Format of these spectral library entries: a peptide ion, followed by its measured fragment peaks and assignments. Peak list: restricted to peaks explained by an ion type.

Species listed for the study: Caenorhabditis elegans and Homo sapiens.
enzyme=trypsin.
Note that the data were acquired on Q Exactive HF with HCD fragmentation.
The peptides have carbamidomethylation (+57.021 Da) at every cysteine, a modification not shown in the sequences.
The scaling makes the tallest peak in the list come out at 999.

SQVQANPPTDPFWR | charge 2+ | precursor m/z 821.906
120.081 42 F immonium
158.092 17 y1-NH3+
175.119 108 y1+
188.103 17 a2+
198.087 21 b2-H2O+
199.072 46 b2-NH3+
200.104 61 internal QA
200.139 76 internal QV-CO
216.098 598 b2+
228.135 184 internal QV
297.156 19 b3-H2O+
298.140 17 b3-NH3+
299.172 47 internal VQA
314.146 64 internal QAN
315.167 163 b3+
344.170 22 y2-NH3+
361.197 30 y2+
411.188 94 internal PPTD
413.214 29 internal VQAN
426.197 32 b4-NH3+
443.227 45 b4+
459.727 29 y7++
496.256 26 b5-H2O+
497.238 28 b5-NH3+
508.255 149 y8++
514.262 88 b5+
587.309 16 y4-H2O+
588.297 44 y4-NH3+
605.320 999 y4+
611.281 28 b6-NH3+
655.812 16 y11-H2O++
720.348 18 y5+
918.448 119 y7+
997.496 28 y8-H2O+
998.484 43 y8-NH3+
1015.502 758 y8+
1129.545 181 y9+
1200.582 157 y10+
1311.617 26 y11-NH3+
1328.644 59 y11+
1427.710 33 y12+
Certainty: almost certain, 99%

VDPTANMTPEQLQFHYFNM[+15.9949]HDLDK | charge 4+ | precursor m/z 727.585
215.103 557 b2+
252.134 352 internal PTA-H2O
262.140 244 y2+
270.145 224 internal PTA
287.137 130 internal TAN
317.127 95 internal ANM
347.140 121 internal NMT
355.161 719 internal PEQ
366.179 130 internal HDL
370.209 94 internal QLQ
375.223 338 y3+
384.188 999 internal PTAN
418.179 122 internal TANM
481.205 123 internal HDLD
484.247 94 b5+
490.253 311 y4+
515.229 452 internal PTANM
581.249 175 b6-NH3+
596.307 134 internal PEQLQ
598.273 594 b6+
616.280 276 internal PTANMT
627.310 257 y5+
636.297 124 y10-CH4SO++
668.293 212 y10++
693.322 411 y16+++
729.325 217 b7+
741.835 109 y11++
743.373 114 internal PEQLQF
774.351 136 y6+
797.348 239 y12-NH3++
805.867 99 y12++
824.390 145 y7-CH4SO+
830.401 151 y13-CH4SO++
862.403 222 y13++
888.397 127 y7+
894.427 121 y14-CH4SO++
917.923 274 y14-NH3++
926.424 185 y14++
958.949 142 y15-CH4SO++
971.461 132 y8-CH4SO+
972.465 154 y8-CH4SO+ M+1
990.959 178 y15++
1007.483 568 y16-CH4SO++
1030.970 194 y16-NH3++
1035.454 269 y8+
1039.477 782 y16++
1090.012 107 y17++
1134.516 223 y9-CH4SO+
1198.518 279 y9+
1335.589 164 y10+
1418.655 151 y11-CH4SO+
1482.636 205 y11+
Certainty: almost certain, 99%

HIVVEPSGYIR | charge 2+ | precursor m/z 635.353
102.055 132 E immonium
110.072 794 H immonium
136.076 262 Y immonium
157.097 45 internal PS-CO
158.092 42 y1-NH3+
175.119 269 y1+
185.092 40 internal PS
185.165 61 internal IV-CO
199.108 44 internal EP-CO
201.124 339 internal VE-CO
211.108 59 internal VE-H2O
213.160 63 internal IV
223.156 999 a2+
227.104 47 internal EP
229.118 181 internal VE
251.150 474 b2+
288.203 36 y2+
332.208 240 b3-H2O+
350.218 126 b3+
692.374 302 y6+
821.418 117 y7+
920.487 181 y8+
1019.553 724 y9+
1132.640 155 y10+
Certainty: almost certain, 99%

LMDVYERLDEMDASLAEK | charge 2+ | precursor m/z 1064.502
147.113 809 y1+
217.137 396 a2+
245.132 261 b2+
258.145 694 y2-H2O+
276.155 636 y2+
347.193 907 y3+
360.160 723 b3+
460.277 391 y4+
547.307 247 y5+
618.347 521 y6+
733.373 164 y7+
755.827 357 b12++
825.860 214 b14-H2O++
884.925 368 y15++
993.470 161 y9+
1020.513 147 b8+
1055.487 229 parent-H2O++
1135.549 580 b9+
1510.649 999 b12+
1581.682 246 b13+
1650.696 429 b14-H2O+
1668.732 501 b14+
1781.783 284 b15+
1824.839 260 a16+
1852.848 525 b16+
1981.871 332 b17+
Certainty: almost certain, 99%

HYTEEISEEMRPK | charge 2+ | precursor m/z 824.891
129.103 159 y1-H2O+
130.086 87 y1-NH3+
136.076 185 Y immonium
147.113 171 y1+
173.128 25 internal IS-CO
183.114 32 internal IS-H2O
201.124 31 internal IS
244.166 61 y2+
265.121 44 internal YT
273.135 726 a2+
301.129 999 b2+
394.162 28 internal YTE
400.267 27 y3+
402.177 49 b3+
513.212 38 b4-H2O+
531.226 45 b4+
531.310 96 y4+
660.264 77 b5+
703.309 44 b11++
747.357 29 y12-H2O++
756.357 52 y12++
773.341 38 b6+
789.396 53 y6+
815.884 197 parent-H2O++
816.367 72 parent-NH3++
876.428 159 y7+
989.506 104 y8+
1118.554 141 y9+
1247.591 164 y10+
1330.632 115 y11-H2O+
1348.639 691 y11+
1511.703 304 y12+
Certainty: almost certain, 99%

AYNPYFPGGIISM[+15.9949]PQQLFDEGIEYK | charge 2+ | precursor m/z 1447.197
207.113 188 a2+
212.103 262 internal PGG
235.107 214 b2+
310.176 300 y2+
325.187 381 internal PGGI
349.150 480 b3+
354.178 149 internal PQQ
375.166 363 internal YNP
408.192 470 internal PYF
421.208 192 y3-H2O+
429.176 83 b4-NH3+
438.271 259 internal PGGII
439.219 176 y3+
446.204 281 b4+
467.262 96 internal PQQL
522.234 116 internal NPYF
525.304 81 internal PGGIIS
592.239 227 b5-NH3+
609.325 218 y5+
619.293 71 internal PYFPGG
720.359 62 y6-H2O+
728.339 83 a6+
729.355 168 internal PQQLFD
738.368 328 y6+
739.305 357 b6-NH3+
756.334 256 b6+
853.394 272 b7+
1000.465 301 y8+
1037.528 100 y19-CH4SO++
1069.528 125 y19++
1113.546 210 y9+
1224.581 80 y21++
1241.610 138 y10+
1449.699 69 y12-NH3+
1466.717 999 y12+
1549.755 128 y13-CH4SO+
1613.757 88 y13+
1636.789 276 y14-CH4SO+
1700.788 226 y14+
1749.872 162 y15-CH4SO+
1813.873 128 y15+
1976.994 75 y18-CH4SO+
2074.047 755 y19-CH4SO+
2138.045 498 y19+
2221.133 63 y20-CH4SO+
Certainty: almost certain, 99%